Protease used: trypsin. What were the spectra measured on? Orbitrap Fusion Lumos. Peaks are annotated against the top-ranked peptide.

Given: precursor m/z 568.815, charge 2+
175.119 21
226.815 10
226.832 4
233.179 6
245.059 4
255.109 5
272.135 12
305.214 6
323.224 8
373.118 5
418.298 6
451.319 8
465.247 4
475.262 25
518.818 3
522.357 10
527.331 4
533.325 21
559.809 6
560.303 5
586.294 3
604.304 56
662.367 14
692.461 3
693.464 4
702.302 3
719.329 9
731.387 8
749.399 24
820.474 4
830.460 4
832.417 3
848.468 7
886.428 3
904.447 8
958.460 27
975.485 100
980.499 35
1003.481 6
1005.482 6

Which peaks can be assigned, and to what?
175.119 = y1; 272.135 = y2-17; 305.214 = cleaved tag; 418.298 = b1; 475.262 = y4; 533.325 = b2; 559.809 = prec-18(2+); 560.303 = prec-17(2+); 586.294 = y5-18; 604.304 = y5; 662.367 = b3; 702.302 = y6-17; 719.329 = y6; 731.387 = b4-18; 749.399 = b4; 820.474 = a5; 830.460 = b5-18; 848.468 = b5

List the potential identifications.
(tmtpro)-LDESVNR [99%]